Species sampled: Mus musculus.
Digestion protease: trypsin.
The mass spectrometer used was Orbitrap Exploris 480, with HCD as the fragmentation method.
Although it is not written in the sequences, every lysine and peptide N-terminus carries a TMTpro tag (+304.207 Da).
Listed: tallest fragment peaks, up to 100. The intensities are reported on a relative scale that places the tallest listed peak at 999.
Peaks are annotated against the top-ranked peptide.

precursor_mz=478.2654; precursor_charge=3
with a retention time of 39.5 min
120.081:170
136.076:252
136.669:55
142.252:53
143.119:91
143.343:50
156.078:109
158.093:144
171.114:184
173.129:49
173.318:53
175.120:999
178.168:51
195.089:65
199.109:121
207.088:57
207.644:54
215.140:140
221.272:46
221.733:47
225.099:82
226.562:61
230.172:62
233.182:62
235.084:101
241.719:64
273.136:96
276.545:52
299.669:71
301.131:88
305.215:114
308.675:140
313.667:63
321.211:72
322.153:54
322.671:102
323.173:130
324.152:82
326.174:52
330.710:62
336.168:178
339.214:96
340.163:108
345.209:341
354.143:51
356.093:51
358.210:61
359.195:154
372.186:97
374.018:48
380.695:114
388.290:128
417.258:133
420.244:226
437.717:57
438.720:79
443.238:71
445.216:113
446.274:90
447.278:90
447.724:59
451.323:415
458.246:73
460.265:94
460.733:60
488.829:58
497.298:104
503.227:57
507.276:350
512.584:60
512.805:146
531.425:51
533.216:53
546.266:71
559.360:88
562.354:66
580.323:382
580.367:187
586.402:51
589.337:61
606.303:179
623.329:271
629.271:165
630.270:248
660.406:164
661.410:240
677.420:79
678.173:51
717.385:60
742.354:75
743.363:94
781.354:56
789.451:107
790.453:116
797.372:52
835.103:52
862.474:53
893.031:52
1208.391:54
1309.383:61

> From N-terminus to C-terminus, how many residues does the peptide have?
Peptide length = 10 residues.

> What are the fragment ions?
[(175.120, "y1"), (446.274, "y4"), (559.360, "y5"), (660.406, "y6"), (330.710, "y6^2+"), (789.451, "y7"), (420.244, "b1"), (507.276, "b2"), (322.671, "b3^2+"), (437.717, "b5^2+"), (158.093, "y1-NH3"), (358.210, "y3-NH3"), (313.667, "b3-H2O^2+"), (354.143, "internal SHE"), (305.215, "tag ion")]

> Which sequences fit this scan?
DSHETIASLR - confident, 99%

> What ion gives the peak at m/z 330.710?
m/z 330.710 = y6^2+; the last 6 residues (TIASLR), charge 2+.